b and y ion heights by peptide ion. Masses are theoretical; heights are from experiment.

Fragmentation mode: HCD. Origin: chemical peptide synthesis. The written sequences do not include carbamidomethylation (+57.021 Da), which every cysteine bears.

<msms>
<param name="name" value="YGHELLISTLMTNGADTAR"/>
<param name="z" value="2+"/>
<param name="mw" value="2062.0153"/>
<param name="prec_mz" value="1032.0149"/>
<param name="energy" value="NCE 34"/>
<mz_array>175.119 347.204 358.151 487.194 600.278 713.362 805.380 826.446 1014.525 1150.552 1237.584 1350.668 1463.752 1601.799 1705.879</mz_array>
<intensity_array>100 8 12 12 16 11 6 5 7 10 34 15 8 42 11</intensity_array>
<assignment>"y1" "y3" "b3" "b4" "b5" "b6" "y8" "b7" "b9" "y11" "y12" "y13" "y14" "b15" "y16"</assignment>
</msms>

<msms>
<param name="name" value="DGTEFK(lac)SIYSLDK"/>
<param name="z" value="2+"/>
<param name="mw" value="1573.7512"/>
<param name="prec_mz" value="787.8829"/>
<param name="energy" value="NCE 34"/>
<mz_array>147.113 173.056 262.140 274.103 375.224 403.146 462.256 550.214 586.814 625.319 738.403 825.435 1025.551 1172.620 1301.662</mz_array>
<intensity_array>45 20 49 17 20 7 51 5 6 48 28 100 65 48 9</intensity_array>
<assignment>"y1" "b2" "y2" "b3" "y3" "b4" "y4" "b5" "y9++" "y5" "y6" "y7" "y8" "y9" "y10"</assignment>
</msms>

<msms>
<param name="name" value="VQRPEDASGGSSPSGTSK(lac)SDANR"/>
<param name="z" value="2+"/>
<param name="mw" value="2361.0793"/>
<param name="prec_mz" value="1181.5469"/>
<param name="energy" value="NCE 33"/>
<mz_array>175.119 228.134 289.162 360.199 384.235 475.226 562.258 610.331 725.358 762.374 796.395 849.406 883.427 940.448 950.454 989.933 997.470 1007.475 1067.983 1084.502 1171.534 1191.560 1278.592 1355.619 1365.624 1422.646 1479.667 1513.688 1566.699 1637.736 1752.763 1978.858</mz_array>
<intensity_array>21 10 3 85 32 4 7 16 100 6 5 4 3 3 4 5 4 4 3 5 14 20 6 4 2 3 6 3 7 46 5 10</intensity_array>
<assignment>"y1" "b2" "y2" "y3" "b3" "y4" "y5" "b5" "b6" "y6" "b7" "y7" "b8" "b9" "y8" "y20++" "b10" "y9" "y21++" "b11" "b12" "y11" "y12" "b14" "y13" "y14" "y15" "b16" "y16" "y17" "y18" "y20"</assignment>
</msms>

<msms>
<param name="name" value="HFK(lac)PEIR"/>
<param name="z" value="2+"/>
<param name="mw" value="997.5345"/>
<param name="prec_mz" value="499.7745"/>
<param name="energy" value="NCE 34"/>
<mz_array>175.119 257.653 285.135 288.203 291.655 356.177 357.711 417.246 431.245 485.251 514.298 711.346 714.414 824.430 861.483</mz_array>
<intensity_array>36 1 39 48 1 1 1 2 1 14 48 9 68 1 100</intensity_array>
<assignment>"y1" "y4++" "b2" "y2" "b4++" "b5++" "y5++" "y3" "y6++" "b3" "y4" "b5" "y5" "b6" "y6"</assignment>
</msms>

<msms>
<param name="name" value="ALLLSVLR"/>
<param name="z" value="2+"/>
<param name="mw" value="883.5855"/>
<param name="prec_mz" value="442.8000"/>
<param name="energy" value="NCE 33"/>
<mz_array>175.119 185.128 288.203 298.213 387.271 474.303 587.388 700.472 813.556</mz_array>
<intensity_array>23 56 8 15 8 79 86 100 3</intensity_array>
<assignment>"y1" "b2" "y2" "b3" "y3" "y4" "y5" "y6" "y7"</assignment>
</msms>

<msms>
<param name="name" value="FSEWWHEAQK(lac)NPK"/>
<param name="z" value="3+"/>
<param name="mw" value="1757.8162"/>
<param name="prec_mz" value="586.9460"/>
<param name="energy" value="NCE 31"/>
<mz_array>147.113 235.108 244.166 343.695 358.208 364.150 512.265 558.325 605.304 686.383 698.344 757.420 762.865 806.381 886.463 1002.410 1023.522 1201.506 1209.601</mz_array>
<intensity_array>100 85 83 6 19 11 77 39 34 4 43 35 47 64 43 1 32 1 12</intensity_array>
<assignment>"y1" "b2" "y2" "y5++" "y3" "b3" "y8++" "y4" "y9++" "y5" "y10++" "y6" "y11++" "y12++" "y7" "b7" "y8" "b9" "y9"</assignment>
</msms>

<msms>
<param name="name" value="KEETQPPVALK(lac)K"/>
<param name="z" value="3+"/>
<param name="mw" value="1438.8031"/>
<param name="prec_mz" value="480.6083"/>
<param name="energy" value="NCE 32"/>
<mz_array>147.113 230.660 258.145 308.650 315.713 347.229 357.177 364.239 387.187 405.703 412.766 460.313 488.235 490.756 531.350 616.294 630.419 713.346 727.471 824.524 909.468 980.505</mz_array>
<intensity_array>16 1 8 5 1 39 11 23 7 3 100 20 17 1 64 82 25 7 80 29 1 1</intensity_array>
<assignment>"y1" "y3++" "b2" "b5++" "y5++" "y2" "b6++" "y6++" "b3" "b7++" "y7++" "y3" "b4" "b9++" "y4" "b5" "y5" "b6" "y6" "y7" "b8" "b9"</assignment>
</msms>

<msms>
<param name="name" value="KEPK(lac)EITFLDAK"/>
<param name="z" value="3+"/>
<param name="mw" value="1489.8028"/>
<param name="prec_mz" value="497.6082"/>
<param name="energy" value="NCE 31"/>
<mz_array>147.113 218.150 223.634 258.145 278.160 297.168 333.177 342.682 399.224 446.261 449.748 523.282 555.314 579.824 593.329 637.337 684.356 694.377 797.440 807.461 898.488 936.504 1045.556</mz_array>
<intensity_array>45 43 5 15 13 3 24 18 12 38 7 5 37 3 36 2 70 100 8 7 1 1 1</intensity_array>
<assignment>"y1" "y2" "y4++" "b2" "b4++" "y5++" "y3" "b5++" "b6++" "y4" "b7++" "b8++" "b4" "b9++" "y5" "b10++" "b5" "y6" "b6" "y7" "b7" "y8" "b8"</assignment>
</msms>